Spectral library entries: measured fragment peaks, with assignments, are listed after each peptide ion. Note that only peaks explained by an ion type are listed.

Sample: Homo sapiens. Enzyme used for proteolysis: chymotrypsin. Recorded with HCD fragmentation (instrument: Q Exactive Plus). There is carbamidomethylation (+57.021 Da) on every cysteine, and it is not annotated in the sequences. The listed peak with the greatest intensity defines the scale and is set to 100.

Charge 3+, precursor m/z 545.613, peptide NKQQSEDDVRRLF
120.08,4 "imm. F"
166.09,3 "y1"
225.13,6 "b2-H2O"
226.12,23 "b2-NH3"
243.15,12 "b2"
345.72,100 "y5++"
353.19,3 "b3-H2O"
354.18,4 "b3-NH3"
371.20,5 "b3"
403.24,18 "y6++"
435.27,2 "y3"
460.75,6 "y7++"
507.60,12 "y12+++"
539.94,18 "prec-NH3+++"
568.79,13 "y9++"
623.81,15 "y10-H2O++"
624.31,14 "y10-NH3++"
632.82,31 "y10++"
678.84,3 "b11++"
687.84,24 "y11-H2O++"
688.34,49 "y11-NH3++"
690.45,3 "y5"
696.85,65 "y11++"
760.90,4 "y12++"
928.36,2 "b8-NH3"
945.39,4 "b8"
Estimated confidence: 99%

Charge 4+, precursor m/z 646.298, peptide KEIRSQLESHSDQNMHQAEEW
101.07,12 "imm. Q"
102.06,21 "imm. E"
110.07,60 "imm. H"
159.09,75 "imm. W"
205.10,100 "y1"
259.09,9 "internal-EE"
316.13,58 "y2-H2O"
329.15,7 "internal-QAE"
470.90,7 "b12+++"
536.29,8 "b9++"
604.82,19 "b10++"
640.97,29 "b16+++"
683.66,67 "b17+++"
705.85,14 "b12++"
707.33,52 "b18+++"
750.35,74 "b19+++"
793.36,64 "b20+++"
818.39,9 "b14-NH3++"
826.90,18 "b14++"
883.91,11 "b15-NH3++"
892.42,34 "b15++"
952.44,9 "b16-NH3++"
960.95,30 "b16++"
984.55,16 "b8"
Estimated confidence: 99%

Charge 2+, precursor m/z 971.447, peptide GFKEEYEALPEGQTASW
101.07,5 "imm. Q"
120.08,14 "imm. F"
136.08,13 "imm. Y"
159.09,11 "imm. W"
205.10,29 "b2"
284.12,8 "internal-PEG"
292.13,37 "y2"
412.18,27 "internal-PEGQ"
444.23,9 "b4-H2O"
462.24,8 "b4"
584.27,20 "internal-PEGQTA"
591.28,9 "b5"
649.29,7 "y6"
754.34,9 "b6"
857.38,15 "y8-H2O"
875.39,100 "y8"
883.37,6 "b7"
954.43,30 "b8"
988.47,11 "y9"
1039.50,10 "a9"
1049.50,13 "b9-H2O"
1067.50,72 "b9"
Estimated confidence: 99%